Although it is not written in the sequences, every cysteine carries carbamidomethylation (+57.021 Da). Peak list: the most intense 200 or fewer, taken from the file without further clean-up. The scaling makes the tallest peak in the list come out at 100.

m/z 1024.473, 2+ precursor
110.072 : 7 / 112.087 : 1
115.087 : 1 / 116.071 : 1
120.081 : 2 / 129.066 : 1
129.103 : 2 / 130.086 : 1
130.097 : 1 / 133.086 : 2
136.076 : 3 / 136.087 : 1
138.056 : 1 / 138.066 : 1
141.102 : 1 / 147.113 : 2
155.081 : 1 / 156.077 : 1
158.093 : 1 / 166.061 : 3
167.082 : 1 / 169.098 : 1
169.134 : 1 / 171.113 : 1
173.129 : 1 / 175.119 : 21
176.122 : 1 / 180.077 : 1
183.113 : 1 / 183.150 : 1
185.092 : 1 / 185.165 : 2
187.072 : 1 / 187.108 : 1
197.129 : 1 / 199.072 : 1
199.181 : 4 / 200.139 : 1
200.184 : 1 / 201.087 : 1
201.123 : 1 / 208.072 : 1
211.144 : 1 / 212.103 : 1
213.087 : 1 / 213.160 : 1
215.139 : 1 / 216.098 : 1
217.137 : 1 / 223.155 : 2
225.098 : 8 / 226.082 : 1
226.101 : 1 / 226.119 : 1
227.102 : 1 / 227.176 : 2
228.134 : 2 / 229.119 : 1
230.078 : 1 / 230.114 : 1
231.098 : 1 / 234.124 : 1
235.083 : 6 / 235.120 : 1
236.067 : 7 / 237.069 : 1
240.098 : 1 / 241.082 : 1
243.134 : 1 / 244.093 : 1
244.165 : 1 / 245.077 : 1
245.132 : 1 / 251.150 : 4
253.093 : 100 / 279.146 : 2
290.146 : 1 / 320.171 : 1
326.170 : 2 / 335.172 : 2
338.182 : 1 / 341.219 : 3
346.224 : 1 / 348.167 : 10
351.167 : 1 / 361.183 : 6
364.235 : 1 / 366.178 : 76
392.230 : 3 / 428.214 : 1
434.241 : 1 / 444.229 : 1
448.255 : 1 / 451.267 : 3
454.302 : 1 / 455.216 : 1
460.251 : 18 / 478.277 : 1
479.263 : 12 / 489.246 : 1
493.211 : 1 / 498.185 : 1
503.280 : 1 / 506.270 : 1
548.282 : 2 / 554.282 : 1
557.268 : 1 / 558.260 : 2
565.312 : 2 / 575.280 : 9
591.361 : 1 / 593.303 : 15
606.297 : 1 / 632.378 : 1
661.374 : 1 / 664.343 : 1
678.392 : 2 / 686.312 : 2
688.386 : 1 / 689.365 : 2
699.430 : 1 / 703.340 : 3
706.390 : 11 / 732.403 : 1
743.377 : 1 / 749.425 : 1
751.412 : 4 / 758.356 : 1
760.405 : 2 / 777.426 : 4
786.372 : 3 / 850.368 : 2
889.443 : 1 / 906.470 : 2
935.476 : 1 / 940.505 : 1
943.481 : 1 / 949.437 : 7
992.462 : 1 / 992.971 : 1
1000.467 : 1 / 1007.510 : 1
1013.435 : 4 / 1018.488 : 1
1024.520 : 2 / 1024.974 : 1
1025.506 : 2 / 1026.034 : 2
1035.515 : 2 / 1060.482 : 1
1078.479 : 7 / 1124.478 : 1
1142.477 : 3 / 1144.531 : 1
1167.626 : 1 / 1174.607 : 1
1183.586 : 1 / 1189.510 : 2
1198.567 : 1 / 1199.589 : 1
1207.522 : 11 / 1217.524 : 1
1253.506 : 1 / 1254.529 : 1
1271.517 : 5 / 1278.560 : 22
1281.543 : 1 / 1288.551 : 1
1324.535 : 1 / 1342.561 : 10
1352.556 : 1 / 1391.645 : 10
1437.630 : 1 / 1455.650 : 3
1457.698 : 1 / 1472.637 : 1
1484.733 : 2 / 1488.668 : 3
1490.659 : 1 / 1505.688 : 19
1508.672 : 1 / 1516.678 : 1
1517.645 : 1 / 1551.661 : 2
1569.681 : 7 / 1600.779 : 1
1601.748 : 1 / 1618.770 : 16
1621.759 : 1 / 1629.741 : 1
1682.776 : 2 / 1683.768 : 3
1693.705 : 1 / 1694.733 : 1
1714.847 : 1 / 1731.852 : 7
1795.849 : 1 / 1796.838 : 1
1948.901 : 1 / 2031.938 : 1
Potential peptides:
1. DHLLNLAEEYM(ox)QDVADR (99%)
Mods: oxidation on M11
Cleavages seen: 15 of 16
Observed mass: 2046.931 Da
Fragment matches: 253.093: b2, 366.178: b3, 1278.560: y11-CH4SO, 175.119: y1, 1505.688: y13-CH4SO, 460.251: y4, 1618.770: y14-CH4SO, 593.303: b5, 479.263: b4, 1207.522: y10-CH4SO, 706.390: b6, 348.167: b3-H2O, 1342.561: y11, 1391.645: y12-CH4SO, 575.280: y5, 225.098: a2, 1078.479: y9-CH4SO, 1569.681: y13, 949.437: y8-CH4SO, 1731.852: y15-CH4SO, 110.072: imm. H, 235.083: b2-H2O, 361.183: y3, 1271.517: y10, 1013.435: y8, 199.181: int(LL-CO), 777.426: b7, 251.150: int(HL), 136.076: imm. Y, 1683.768: y14 13C, 1455.650: y12, 1142.477: y9, 786.372: y7-CH4SO, 451.267: a4, 703.340: y6, 341.219: int(LLN), 906.470: b8, 565.312: a5, 228.134: int(LN), 1682.776: y14, 678.392: a6, 227.176: int(LL), 1035.515: b9, 689.365: b6-NH3, 223.155: int(HL-CO), 1551.661: y13-H2O, 558.260: y5-NH3, 686.312: y6-NH3, 850.368: y7, 760.405: b7-NH3, 158.093: y1-NH3, 244.093: int(QD), 290.146: y2, 1324.535: y11-H2O, 688.386: b6-H2O, 1007.510: a9, 338.182: a3, 176.122: y1 13C, 200.184: int(LL-CO) 13C, 364.235: int(HLL), 171.113: int(VA), 1795.849: y15, 112.087: imm. R-NH3, 557.268: y5-H2O, 478.277: int(HLLN), 889.443: b8-NH3, 1796.838: y15 13C, 428.214: int(NLAE), 454.302: int(LLNL), 226.101: a2 13C, 1253.506: y10-H2O, 1437.630: y12-H2O, 216.098: int(QD-CO), 200.139: int(LN-CO), 187.072: int(AD), 1124.478: y9-H2O, 1198.567: b10, 1018.488: b9-NH3, 201.087: int(AE)

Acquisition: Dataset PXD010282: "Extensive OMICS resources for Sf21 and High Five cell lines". Species listed for the study: Spodoptera frugiperda and Trichoplusia ni. Sample conditions: strain: Sf21; material: cells; extract: tryptic peptides, high pH reversed-phase prefractionated; method: MaxQuant Andromeda peak list, HCD FTMS. The peptides result from digestion with trypsin. These are deconvoluted peaks, so an ion of higher charge, the precursor included, can appear at its 1+ m/z.